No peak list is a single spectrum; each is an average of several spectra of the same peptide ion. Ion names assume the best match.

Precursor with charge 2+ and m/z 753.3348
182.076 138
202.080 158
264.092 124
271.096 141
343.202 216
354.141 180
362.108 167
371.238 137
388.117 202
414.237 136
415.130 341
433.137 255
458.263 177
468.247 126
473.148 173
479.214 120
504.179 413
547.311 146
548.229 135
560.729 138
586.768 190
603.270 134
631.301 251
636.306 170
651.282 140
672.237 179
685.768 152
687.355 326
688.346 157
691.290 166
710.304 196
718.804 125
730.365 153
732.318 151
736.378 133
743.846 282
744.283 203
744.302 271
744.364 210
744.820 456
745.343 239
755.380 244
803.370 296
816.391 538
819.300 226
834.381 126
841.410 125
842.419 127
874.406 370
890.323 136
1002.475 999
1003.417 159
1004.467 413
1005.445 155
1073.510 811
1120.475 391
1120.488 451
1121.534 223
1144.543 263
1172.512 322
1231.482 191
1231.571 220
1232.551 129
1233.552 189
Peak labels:
343.202 → y3 +PAR
414.237 → y4 +A
687.355 → y6 +C(+57.02)I
816.391 → y7 +E
1002.475 → y8 +W
1073.510 → y9 +A
1144.543 → y10 +A
1231.571 → y11 +S
362.108 → b3 +C(+57.02)NS
433.137 → b4 +A
504.179 → b5 +A
819.300 → b7 +WE
415.130 → b4-H2O
672.237 → b6-H2O
744.302 → p-H2O++
744.820 → p-NH3++
Suggested sequence: C(+57.02)NSAAWEC(+57.02)IAPAR
Est. probability: 99%
Chemical formula: C62H96N20O20S2 | Calculated monoisotopic mass: 1504.6551 Da | Matched intensity: 39% | Cleavages seen: 8 of 12 | Residues whose order the peaks leave open: C1-N2, C8-I9, P11-R13

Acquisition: Species sampled: Zea mays. Fragmentation | CID.